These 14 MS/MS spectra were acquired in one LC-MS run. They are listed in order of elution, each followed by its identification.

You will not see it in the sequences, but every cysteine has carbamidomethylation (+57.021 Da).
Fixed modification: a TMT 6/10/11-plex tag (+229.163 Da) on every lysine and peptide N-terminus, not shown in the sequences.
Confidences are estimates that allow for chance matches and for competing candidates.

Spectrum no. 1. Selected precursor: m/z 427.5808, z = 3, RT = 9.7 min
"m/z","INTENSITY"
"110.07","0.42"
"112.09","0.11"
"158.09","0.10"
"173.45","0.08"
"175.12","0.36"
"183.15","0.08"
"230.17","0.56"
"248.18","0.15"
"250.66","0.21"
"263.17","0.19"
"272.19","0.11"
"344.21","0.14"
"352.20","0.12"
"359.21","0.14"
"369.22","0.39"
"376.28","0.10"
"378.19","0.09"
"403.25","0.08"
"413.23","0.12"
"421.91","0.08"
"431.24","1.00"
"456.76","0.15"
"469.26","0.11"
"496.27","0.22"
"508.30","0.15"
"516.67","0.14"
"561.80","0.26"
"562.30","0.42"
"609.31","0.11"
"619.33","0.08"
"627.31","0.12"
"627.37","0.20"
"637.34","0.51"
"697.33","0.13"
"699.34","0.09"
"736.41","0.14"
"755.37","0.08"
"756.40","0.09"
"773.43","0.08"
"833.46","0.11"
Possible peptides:
1. NSPVERPPR - confident
Modifications: only the fixed ones
Elemental formula: C52[13C]4H94N17[15N]O16
Mass error: +0.5 ppm
Cleavages seen: 6 of 8
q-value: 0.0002
Order taken from the database: P3-V4
Fragment ions: 112.09 = Imm-R-NH3, 158.09 = y1-NH3, 175.12 = y1, 230.17 = tag ion, 263.17 = y4^2, 344.21 = b1, 352.20 = y3-NH3, 369.22 = y3, 403.25 = a2, 413.23 = b2-H2O, 421.91 = precursor-NH3^3, 431.24 = b2, 456.76 = b6^2, 469.26 = y8^2, 508.30 = y4-NH3, 627.37 = b4, 637.34 = y5-NH3, 736.41 = y6-NH3, 756.40 = b5, 833.46 = y7-NH3

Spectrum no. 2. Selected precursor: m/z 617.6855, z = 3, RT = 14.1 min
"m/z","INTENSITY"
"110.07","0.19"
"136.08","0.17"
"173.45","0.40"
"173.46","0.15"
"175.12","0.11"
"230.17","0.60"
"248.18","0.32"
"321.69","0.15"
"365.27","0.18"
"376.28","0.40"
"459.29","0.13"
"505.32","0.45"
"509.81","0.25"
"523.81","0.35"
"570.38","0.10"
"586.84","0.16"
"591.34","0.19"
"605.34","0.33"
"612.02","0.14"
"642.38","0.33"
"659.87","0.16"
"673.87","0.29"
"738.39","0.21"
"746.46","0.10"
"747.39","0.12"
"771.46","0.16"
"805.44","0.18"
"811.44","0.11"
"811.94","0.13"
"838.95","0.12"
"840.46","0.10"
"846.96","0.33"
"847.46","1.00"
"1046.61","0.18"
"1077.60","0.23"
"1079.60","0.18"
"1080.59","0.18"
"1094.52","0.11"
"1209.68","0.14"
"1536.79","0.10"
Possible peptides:
1. KGICEYHEK - confident
Modifications: only the fixed ones
Elemental formula: C74[13C]12H138N17[15N]3O22S
Mass error: +1.0 ppm
Cleavages seen: 6 of 8
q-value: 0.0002
Order taken from the database: K1-I3
Fragment ions: 110.07 = Imm-H, 136.08 = Imm-Y, 230.17 = tag ion, 321.69 = y3^2, 376.28 = y1, 459.29 = b4^2, 505.32 = y2, 523.81 = b5^2, 605.34 = b6^2, 642.38 = y3, 673.87 = b7^2, 738.39 = b8^2, 805.44 = y4, 1046.61 = b5, 1094.52 = y6, 1209.68 = b6

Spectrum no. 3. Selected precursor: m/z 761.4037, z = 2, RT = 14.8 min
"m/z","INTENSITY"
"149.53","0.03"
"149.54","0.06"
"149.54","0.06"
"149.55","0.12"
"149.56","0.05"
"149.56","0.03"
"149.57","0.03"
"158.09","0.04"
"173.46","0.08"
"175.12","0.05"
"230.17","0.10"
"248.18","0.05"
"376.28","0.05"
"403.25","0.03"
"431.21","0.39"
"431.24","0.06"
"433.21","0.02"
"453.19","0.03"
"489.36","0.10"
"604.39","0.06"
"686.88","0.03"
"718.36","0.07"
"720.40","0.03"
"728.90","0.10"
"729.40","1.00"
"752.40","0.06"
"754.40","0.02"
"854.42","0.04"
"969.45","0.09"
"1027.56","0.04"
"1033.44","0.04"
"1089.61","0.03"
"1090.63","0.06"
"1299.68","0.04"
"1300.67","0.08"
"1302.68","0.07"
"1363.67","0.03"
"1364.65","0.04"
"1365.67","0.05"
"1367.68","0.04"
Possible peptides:
1. GGSPQM[+15.9949]DDIK - probable
Modifications: oxidation on M6
Elemental formula: C58[13C]8H110N14[15N]2O22S
Mass error: +1.2 ppm
Cleavages seen: 4 of 9
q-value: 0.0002
Order taken from the database: G1-S3, P4-D7
Fragment ions: 230.17 = tag ion, 376.28 = y1, 403.25 = a3, 431.24 = b3, 489.36 = y2, 604.39 = y3, 729.40 = precursor-CH4SO^2, 752.40 = precursor-H2O^2, 854.42 = b7-CH4SO, 969.45 = b8-CH4SO, 1027.56 = y7-CH4SO, 1033.44 = b8

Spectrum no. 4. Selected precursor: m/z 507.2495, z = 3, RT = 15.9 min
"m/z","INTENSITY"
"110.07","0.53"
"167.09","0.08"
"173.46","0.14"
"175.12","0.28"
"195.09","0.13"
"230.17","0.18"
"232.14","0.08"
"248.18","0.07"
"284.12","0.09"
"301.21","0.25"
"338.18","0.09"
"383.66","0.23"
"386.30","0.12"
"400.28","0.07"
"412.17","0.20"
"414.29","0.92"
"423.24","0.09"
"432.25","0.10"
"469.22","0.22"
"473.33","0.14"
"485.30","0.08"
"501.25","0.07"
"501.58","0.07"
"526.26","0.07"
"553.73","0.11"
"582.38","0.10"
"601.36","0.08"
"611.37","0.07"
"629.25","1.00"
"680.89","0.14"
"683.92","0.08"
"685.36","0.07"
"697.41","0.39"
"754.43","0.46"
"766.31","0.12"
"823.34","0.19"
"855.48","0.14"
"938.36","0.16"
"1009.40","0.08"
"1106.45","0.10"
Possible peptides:
1. AIPADGHCMYR - confident
Modifications: only the fixed ones
Elemental formula: C62[13C]4H103N18[15N]O18S2
Mass error: -0.5 ppm
Cleavages seen: 10 of 10
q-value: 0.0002
Order taken from the database: none
Fragment ions: 110.07 = Imm-H, 167.09 = internal GH-CO, 175.12 = y1, 195.09 = internal GH, 230.17 = tag ion, 284.12 = internal PAD, 301.21 = b1, 338.18 = y2, 383.66 = y5^2, 386.30 = a2, 412.17 = y6^2, 414.29 = b2, 469.22 = y3, 501.25 = precursor-H2O^3, 501.58 = precursor-H2O^3+i, 526.26 = b8^2, 553.73 = y9^2, 582.38 = b4, 629.25 = y4, 697.41 = b5, 754.43 = b6, 766.31 = y5, 823.34 = y6, 938.36 = y7, 1009.40 = y8, 1106.45 = y9

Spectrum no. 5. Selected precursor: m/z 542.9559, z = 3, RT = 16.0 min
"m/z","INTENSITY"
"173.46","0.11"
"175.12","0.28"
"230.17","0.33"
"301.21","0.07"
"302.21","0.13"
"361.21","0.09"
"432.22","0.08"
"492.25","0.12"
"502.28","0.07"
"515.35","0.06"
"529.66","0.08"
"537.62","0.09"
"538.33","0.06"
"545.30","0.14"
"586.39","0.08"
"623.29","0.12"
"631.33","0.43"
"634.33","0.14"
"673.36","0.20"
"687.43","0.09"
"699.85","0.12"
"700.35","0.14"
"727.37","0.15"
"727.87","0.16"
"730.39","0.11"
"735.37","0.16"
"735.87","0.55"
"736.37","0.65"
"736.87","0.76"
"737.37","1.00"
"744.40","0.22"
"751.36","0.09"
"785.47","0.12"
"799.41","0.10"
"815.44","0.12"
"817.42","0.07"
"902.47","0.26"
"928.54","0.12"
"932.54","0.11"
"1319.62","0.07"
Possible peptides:
1. MMMQSGEAKR - probable
Modifications: only the fixed ones
Elemental formula: C61[13C]8H121N17[15N]2O19S3
Mass error: +0.1 ppm
Cleavages seen: 6 of 9
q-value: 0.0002
Order taken from the database: S5-E7, A8-K9
Fragment ions: 175.12 = y1, 230.17 = tag ion, 302.21 = y3^2, 361.21 = b1, 492.25 = b2, 515.35 = y2-NH3, 586.39 = y3-NH3, 623.29 = b3, 751.36 = b4

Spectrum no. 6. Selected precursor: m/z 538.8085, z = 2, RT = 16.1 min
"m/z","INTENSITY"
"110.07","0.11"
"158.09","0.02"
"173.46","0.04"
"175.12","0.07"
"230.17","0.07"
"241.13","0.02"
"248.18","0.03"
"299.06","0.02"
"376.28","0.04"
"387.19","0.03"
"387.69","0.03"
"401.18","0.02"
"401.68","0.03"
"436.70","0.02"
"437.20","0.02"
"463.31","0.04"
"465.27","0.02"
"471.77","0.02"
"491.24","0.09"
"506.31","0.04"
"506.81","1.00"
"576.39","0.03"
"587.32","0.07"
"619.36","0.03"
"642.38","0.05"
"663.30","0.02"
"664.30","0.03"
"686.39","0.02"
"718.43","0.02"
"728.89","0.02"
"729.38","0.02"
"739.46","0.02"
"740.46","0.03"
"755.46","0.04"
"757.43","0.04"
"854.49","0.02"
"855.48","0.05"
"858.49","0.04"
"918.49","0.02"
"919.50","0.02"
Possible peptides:
1. GLGGQLM[+15.9949]R - probable
Modifications: oxidation on M7
Elemental formula: C42[13C]4H82N13[15N]O13S
Mass error: +1.2 ppm
Cleavages seen: 3 of 7
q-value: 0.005
Order taken from the database: G1-Q5
Fragment ions: 158.09 = y1-NH3, 175.12 = y1, 230.17 = tag ion, 506.81 = precursor-CH4SO^2, 642.38 = b5, 755.46 = b6
Probable co-eluting peptide: EVVEAHVDQK [z=3] - 376.28 = y1, 619.36 = y3, 686.39 = b4, 718.43 = y4, 757.43 = b5, 855.48 = y5

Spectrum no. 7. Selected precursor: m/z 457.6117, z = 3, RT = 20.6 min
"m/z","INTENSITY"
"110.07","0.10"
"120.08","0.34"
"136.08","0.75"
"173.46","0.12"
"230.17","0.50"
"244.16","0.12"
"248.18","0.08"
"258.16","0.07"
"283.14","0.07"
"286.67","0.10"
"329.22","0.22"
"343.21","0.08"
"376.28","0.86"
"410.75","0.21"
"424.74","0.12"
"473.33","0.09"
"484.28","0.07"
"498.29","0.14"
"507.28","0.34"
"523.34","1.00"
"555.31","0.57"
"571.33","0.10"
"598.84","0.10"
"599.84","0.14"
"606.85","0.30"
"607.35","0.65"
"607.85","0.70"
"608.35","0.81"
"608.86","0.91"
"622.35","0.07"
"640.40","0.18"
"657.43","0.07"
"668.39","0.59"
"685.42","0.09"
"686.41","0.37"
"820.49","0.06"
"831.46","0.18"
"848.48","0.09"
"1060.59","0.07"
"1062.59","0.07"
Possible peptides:
1. REGLYFK - confident
Modifications: only the fixed ones
Elemental formula: C59[13C]8H105N13[15N]2O15
Mass error: +0.7 ppm
Cleavages seen: 5 of 6
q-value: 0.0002
Order taken from the database: R1-E2
Fragment ions: 120.08 = Imm-F, 136.08 = Imm-Y, 230.17 = tag ion, 258.16 = b2^2, 286.67 = b3^2, 343.21 = b4^2, 376.28 = y1, 424.74 = b5^2, 523.34 = y2, 555.31 = b3-NH3, 657.43 = a4, 668.39 = b4-NH3, 685.42 = b4, 686.41 = y3, 820.49 = a5, 831.46 = b5-NH3, 848.48 = b5

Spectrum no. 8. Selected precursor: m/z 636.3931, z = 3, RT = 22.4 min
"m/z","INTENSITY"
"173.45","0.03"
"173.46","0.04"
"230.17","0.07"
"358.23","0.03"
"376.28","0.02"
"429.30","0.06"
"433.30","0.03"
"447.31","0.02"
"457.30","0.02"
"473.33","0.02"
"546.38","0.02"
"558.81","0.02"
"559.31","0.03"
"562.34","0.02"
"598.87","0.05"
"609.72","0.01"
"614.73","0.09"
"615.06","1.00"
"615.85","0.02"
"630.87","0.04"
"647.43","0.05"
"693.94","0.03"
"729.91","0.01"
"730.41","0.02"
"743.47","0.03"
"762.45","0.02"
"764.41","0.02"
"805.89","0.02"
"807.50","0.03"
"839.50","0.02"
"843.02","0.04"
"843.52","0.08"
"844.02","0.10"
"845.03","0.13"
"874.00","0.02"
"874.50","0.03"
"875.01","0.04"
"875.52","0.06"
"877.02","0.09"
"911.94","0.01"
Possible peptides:
1. QVM[+15.9949]ALKDTIGK - probable
Modifications: oxidation on M3
Elemental formula: C76[13C]12H154N17[15N]3O23S
Mass error: +2.3 ppm
Cleavages seen: 7 of 10
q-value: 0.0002
Order taken from the database: M3-K6
Fragment ions: 230.17 = tag ion, 358.23 = b1, 376.28 = y1, 429.30 = a2, 433.30 = y2, 457.30 = b2, 546.38 = y3, 615.06 = precursor-CH4SO^3, 630.87 = b7^2, 647.43 = y4, 762.45 = y5

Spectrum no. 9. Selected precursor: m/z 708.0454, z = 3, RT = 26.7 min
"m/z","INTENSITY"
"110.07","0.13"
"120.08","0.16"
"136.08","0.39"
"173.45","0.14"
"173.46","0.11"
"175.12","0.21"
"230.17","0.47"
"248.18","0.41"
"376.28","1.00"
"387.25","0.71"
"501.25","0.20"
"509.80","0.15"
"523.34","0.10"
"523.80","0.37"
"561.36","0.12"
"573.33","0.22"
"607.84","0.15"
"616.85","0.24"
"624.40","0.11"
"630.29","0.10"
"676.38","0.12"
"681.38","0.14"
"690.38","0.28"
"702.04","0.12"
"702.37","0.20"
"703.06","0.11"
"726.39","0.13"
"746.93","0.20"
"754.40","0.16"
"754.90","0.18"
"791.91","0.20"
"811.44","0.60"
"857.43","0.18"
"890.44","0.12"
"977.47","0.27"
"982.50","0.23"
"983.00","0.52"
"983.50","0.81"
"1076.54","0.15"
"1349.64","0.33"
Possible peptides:
1. KADGSEVSFLEYYR - confident
Modifications: only the fixed ones
Elemental formula: C91[13C]8H150N20[15N]2O29
Mass error: -0.2 ppm
Cleavages seen: 8 of 13
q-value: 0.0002
Order taken from the database: K1-D3, G4-E6
Fragment ions: 120.08 = Imm-F, 136.08 = Imm-Y, 175.12 = y1, 230.17 = tag ion, 387.25 = b3^2, 501.25 = y3, 523.80 = b6^2, 573.33 = b7^2, 607.84 = b8-H2O^2, 616.85 = b8^2, 630.29 = y4, 681.38 = b9-H2O^2, 690.38 = b9^2, 702.04 = precursor-H2O^3, 702.37 = precursor-NH3^3, 746.93 = b10^2, 811.44 = b11^2, 890.44 = y6, 977.47 = y7, 1076.54 = y8, 1349.64 = y11

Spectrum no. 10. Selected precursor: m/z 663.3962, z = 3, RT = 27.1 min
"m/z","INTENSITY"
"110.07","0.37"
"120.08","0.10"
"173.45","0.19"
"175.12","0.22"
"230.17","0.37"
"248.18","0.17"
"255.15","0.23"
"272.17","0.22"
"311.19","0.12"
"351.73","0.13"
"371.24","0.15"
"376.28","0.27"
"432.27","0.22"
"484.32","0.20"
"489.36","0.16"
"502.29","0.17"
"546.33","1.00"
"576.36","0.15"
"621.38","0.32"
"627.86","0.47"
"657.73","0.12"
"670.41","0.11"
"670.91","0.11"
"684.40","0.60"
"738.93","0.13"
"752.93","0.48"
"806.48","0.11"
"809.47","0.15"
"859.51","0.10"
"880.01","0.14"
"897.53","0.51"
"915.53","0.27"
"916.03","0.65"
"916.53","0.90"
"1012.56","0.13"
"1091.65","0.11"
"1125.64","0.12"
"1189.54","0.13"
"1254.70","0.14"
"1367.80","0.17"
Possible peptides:
1. FKELDYIHIVPR - confident
Modifications: only the fixed ones
Elemental formula: C89[13C]8H152N20[15N]2O22
Mass error: +0.4 ppm
Cleavages seen: 10 of 11
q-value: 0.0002
Order taken from the database: K2-E3
Fragment ions: 110.07 = Imm-H, 120.08 = Imm-F, 175.12 = y1, 230.17 = tag ion, 255.15 = y2-NH3, 272.17 = y2, 311.19 = y5^2, 371.24 = y3, 432.27 = b3^2, 484.32 = y4, 546.33 = b5^2, 621.38 = y5, 627.86 = b6^2, 657.73 = precursor-NH3^3, 684.40 = b7^2, 752.93 = b8^2, 806.48 = y11^2, 809.47 = b9^2, 897.53 = y7, 1012.56 = y8, 1091.65 = b5, 1125.64 = y9, 1254.70 = b6, 1367.80 = b7

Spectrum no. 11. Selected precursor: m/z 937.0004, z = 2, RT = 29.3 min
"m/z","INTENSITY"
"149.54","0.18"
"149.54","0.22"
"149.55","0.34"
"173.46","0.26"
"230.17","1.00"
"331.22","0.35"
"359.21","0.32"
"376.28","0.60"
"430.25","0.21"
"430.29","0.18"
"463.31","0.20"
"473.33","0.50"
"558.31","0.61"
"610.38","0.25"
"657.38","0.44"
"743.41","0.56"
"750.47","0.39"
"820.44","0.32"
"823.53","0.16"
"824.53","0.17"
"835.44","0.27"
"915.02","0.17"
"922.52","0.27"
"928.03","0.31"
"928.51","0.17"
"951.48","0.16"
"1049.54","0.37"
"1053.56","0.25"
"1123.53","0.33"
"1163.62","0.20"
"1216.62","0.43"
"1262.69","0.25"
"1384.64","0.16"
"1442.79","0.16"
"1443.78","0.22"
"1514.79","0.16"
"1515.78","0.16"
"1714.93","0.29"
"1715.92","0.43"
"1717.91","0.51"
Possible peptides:
1. EAQVYMGDFNLK - confident
Modifications: only the fixed ones
Elemental formula: C79[13C]8H135N17[15N]2O24S
Mass error: +0.3 ppm
Cleavages seen: 9 of 11
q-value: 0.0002
Order taken from the database: G7-D8, F9-N10
Fragment ions: 230.17 = tag ion, 331.22 = a1, 359.21 = b1, 376.28 = y1, 430.25 = b2, 558.31 = b3, 657.38 = b4, 750.47 = y4, 820.44 = b5, 922.52 = y6, 951.48 = b6, 1053.56 = y7, 1123.53 = b8, 1216.62 = y8, 1384.64 = b10, 1514.79 = y11

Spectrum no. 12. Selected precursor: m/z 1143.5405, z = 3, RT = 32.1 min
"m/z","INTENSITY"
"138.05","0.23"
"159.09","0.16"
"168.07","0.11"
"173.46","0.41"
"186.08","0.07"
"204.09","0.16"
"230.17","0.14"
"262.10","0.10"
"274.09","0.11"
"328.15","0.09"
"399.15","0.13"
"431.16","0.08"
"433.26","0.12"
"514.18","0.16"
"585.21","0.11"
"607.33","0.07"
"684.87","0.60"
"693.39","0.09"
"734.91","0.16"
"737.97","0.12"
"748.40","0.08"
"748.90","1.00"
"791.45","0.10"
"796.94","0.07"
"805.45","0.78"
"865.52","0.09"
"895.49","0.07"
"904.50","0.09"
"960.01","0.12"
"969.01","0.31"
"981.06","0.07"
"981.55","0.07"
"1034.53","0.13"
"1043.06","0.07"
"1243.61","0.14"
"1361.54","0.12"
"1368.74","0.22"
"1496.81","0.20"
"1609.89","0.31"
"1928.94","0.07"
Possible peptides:
1. YKDSTSLDQLPTEMPGEDDALSEWNE - probable
Modifications: only the fixed ones
Elemental formula: C142[13C]8H228N32[15N]2O55S
Mass error: -0.7 ppm
Cleavages seen: 8 of 25
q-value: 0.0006
Order taken from the database: Y1-D3, S4-D8, P11-T12, P15-W24, N25-E26
Fragment ions: 159.09 = Imm-W, 230.17 = tag ion, 262.10 = y2, 328.15 = internal PTE, 399.15 = internal PGED, 431.16 = y3-NH3, 433.26 = b3^2, 514.18 = internal PGEDD, 585.21 = internal PGEDDA, 684.87 = b8^2, 748.90 = b9^2, 796.94 = b10-NH3^2, 805.45 = b10^2, 865.52 = b3, 895.49 = b12-H2O^2, 904.50 = b12^2, 960.01 = b13-H2O^2, 969.01 = b13^2, 1034.53 = b14^2, 1361.54 = y12, 1368.74 = b8, 1496.81 = b9, 1609.89 = b10

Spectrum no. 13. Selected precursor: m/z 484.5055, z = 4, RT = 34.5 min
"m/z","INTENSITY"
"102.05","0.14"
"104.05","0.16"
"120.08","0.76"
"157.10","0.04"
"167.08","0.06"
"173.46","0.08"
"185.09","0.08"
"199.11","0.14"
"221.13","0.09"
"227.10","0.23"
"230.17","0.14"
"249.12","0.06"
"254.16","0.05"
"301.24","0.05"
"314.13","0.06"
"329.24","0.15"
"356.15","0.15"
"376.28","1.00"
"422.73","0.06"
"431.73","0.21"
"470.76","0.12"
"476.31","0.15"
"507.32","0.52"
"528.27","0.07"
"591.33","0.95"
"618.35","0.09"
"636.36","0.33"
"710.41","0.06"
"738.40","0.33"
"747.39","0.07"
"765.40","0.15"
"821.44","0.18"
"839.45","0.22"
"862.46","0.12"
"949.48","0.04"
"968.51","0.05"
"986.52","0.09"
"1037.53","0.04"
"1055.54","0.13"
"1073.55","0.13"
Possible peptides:
1. VFDFTFSPEEMK - confident
Modifications: only the fixed ones
Elemental formula: C85[13C]8H137N15[15N]2O25S
Mass error: +1.4 ppm
Cleavages seen: 11 of 11
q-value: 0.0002
Order taken from the database: none
Fragment ions: 102.05 = Imm-E, 104.05 = Imm-M, 120.08 = Imm-F, 157.10 = internal SP-CO, 167.08 = internal SP-H2O, 185.09 = internal SP, 199.11 = internal PE-CO, 221.13 = internal FT-CO, 227.10 = internal PE, 230.17 = tag ion, 249.12 = internal FT, 254.16 = y2^2, 301.24 = a1, 314.13 = internal SPE, 329.24 = b1, 356.15 = internal PEE, 376.28 = y1, 422.73 = y5-H2O^2, 431.73 = y5^2, 476.31 = b2, 507.32 = y2, 591.33 = b3, 618.35 = y3-H2O, 636.36 = y3, 710.41 = a4, 738.40 = b4, 747.39 = y4-H2O, 765.40 = y4, 821.44 = b5-H2O, 839.45 = b5, 862.46 = y5, 949.48 = y6, 968.51 = b6-H2O, 986.52 = b6, 1055.54 = b7-H2O, 1073.55 = b7

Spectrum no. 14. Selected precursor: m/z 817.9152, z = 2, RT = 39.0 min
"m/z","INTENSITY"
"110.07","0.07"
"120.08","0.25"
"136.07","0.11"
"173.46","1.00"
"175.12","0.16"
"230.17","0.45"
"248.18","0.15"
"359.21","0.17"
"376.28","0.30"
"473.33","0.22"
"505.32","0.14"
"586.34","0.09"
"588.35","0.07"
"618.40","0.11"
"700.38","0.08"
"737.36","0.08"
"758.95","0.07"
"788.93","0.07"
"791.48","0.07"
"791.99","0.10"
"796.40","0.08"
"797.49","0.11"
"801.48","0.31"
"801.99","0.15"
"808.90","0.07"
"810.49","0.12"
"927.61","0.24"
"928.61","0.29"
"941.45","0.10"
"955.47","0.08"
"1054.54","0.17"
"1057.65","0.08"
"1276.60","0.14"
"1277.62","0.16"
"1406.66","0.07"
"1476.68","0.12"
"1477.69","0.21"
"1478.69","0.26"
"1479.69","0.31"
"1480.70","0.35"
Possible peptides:
1. EGYTGFGLFQMR - confident
Modifications: only the fixed ones
Elemental formula: C72[13C]4H112N17[15N]O20S
Mass error: +2.0 ppm
Cleavages seen: 6 of 11
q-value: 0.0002
Order taken from the database: G2-T4, F6-G7, F9-M11
Fragment ions: 120.08 = Imm-F, 136.07 = Imm-Y, 175.12 = y1, 230.17 = tag ion, 359.21 = b1, 737.36 = b5, 808.90 = precursor-H2O^2, 941.45 = b7, 955.47 = y8, 1054.54 = b8, 1276.60 = y11

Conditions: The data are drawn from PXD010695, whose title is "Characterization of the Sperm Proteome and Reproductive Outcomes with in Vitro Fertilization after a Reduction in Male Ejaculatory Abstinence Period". Organism(s): Homo sapiens. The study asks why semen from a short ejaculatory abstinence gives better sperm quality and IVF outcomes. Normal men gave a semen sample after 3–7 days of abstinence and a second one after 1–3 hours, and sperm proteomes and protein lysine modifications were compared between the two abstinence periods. Recorded for this sample: material: sperm from semen; clinical group: normal. Peptides were produced with trypsin as the protease. Spectra were acquired by HCD fragmentation; the instrument was Orbitrap Fusion.